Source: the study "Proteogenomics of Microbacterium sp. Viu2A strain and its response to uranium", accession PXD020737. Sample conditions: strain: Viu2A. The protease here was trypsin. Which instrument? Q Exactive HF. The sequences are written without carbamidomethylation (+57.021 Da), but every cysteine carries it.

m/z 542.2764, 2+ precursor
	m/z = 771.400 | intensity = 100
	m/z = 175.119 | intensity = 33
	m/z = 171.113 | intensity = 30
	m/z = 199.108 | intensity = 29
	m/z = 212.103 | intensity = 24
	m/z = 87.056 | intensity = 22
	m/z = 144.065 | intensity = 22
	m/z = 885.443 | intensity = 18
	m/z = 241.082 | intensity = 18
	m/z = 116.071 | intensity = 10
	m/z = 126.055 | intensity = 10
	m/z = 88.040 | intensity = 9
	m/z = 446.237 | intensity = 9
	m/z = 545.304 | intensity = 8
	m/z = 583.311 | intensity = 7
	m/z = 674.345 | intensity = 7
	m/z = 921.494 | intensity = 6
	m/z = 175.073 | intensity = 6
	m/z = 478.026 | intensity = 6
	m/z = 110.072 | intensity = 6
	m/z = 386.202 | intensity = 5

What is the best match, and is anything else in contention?
TPNPEVAAER - 99%

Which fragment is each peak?
771.400 (y7), 175.119 (y1), 171.113 (a2), 199.108 (b2), 212.103 (internal PN), 87.056 (immonium N), 885.443 (y8), 446.237 (y4), 545.304 (y5), 674.345 (y6), 386.202 (y7 2+)

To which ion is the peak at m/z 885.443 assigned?
What appears at m/z 885.443 is y8, namely the last 8 residues (NPEVAAER), charge 1+.

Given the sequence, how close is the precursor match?
m/z (calc) = 542.2751; error = +2.4 ppm.

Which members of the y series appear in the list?
y1, y4, y5, y6, y7 and y8.